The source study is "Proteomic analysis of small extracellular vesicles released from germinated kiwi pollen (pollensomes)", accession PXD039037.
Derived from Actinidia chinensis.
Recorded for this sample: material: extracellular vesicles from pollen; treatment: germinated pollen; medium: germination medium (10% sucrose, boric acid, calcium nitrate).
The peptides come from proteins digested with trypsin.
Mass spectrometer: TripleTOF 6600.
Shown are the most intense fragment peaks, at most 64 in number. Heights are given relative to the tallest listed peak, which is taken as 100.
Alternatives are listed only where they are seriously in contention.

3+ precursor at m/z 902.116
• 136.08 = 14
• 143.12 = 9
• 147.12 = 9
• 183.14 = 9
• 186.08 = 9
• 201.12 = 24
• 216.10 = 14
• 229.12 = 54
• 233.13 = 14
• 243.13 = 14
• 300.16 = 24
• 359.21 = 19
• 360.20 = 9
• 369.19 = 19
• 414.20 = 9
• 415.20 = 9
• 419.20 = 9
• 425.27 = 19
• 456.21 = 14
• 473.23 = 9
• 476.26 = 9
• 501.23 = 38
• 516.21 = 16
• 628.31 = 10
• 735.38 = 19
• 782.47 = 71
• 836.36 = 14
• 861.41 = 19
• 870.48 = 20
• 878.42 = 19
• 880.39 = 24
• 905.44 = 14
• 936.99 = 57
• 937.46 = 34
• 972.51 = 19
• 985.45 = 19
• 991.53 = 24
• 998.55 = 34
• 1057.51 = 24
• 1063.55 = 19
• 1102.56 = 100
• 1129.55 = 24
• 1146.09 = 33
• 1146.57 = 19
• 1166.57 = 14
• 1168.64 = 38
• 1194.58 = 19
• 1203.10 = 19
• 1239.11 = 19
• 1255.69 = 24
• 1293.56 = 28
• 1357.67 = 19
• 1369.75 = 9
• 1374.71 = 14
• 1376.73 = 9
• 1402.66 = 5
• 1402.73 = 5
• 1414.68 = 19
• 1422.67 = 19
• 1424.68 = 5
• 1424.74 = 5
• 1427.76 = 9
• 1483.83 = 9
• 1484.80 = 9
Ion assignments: 425.27 y3 +HIR, 782.47 y6 +PFL, 998.55 y8 +TD, 1168.64 y10 +GI, 1255.69 y11 +S, 936.99 y16^2+, 972.51 y17^2+ +A, 1102.56 y19^2+ +PY, 1146.09 y20^2+ +S, 1203.10 y21^2+ +N, 229.12 b2 +DI, 300.16 b3 +A, 414.20 b4 +N, 501.23 b5 +S, 1194.58 y21-17^2+, 201.12 a2, 136.08 imm(Y)
Call: DIANSPYAPEYDISGITDPFLHIR
Est. probability: 0.90
Modified residues: none; Calculated monoisotopic mass: 2703.3180 Da; Bonds covered: 11 of 23; Protein's organism: Actinidia chinensis; Observed mass: 2703.326 Da